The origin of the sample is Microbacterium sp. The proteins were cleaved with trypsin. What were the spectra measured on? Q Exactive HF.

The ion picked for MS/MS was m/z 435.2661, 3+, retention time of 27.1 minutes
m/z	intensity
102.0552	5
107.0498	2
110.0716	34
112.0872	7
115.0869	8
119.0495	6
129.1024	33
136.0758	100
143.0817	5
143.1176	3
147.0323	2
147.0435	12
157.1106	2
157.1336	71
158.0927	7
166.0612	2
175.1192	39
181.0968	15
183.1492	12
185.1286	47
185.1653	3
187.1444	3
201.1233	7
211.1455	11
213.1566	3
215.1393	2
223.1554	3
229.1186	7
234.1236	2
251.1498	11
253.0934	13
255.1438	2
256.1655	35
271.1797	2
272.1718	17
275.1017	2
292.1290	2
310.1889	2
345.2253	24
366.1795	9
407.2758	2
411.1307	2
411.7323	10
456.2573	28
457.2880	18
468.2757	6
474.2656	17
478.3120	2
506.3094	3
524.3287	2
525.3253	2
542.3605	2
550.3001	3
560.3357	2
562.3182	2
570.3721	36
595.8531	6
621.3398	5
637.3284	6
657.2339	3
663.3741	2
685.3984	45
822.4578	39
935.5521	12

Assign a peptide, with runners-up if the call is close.
IAALLHDIGKPR, 0.99

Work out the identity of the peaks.
157.13 a(2), 185.13 b(2), 685.40 y(6), 822.46 y(7), 175.12 y(1), 570.37 y(5), 256.17 b(3), 110.07 Imm-H, 457.29 y(4), 272.17 y(2), 253.09 internal-HD, 251.15 internal-LH, 411.73 y(7)++, 366.18 internal-LHD, 115.09 internal-AA-CO, 112.09 Imm-R-NH3, 201.12 internal-DI-CO, 158.09 y(1)-NH3, 229.12 internal-DI, 595.85 y(11)++, 468.28 y(8)++, 143.08 internal-AA, 223.16 internal-LH-CO, 560.34 y(10)++, 255.14 y(2)-NH3

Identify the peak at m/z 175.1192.
The peak at m/z 175.1192 is assigned to y(1), which represents the last residue (R), charge 1+.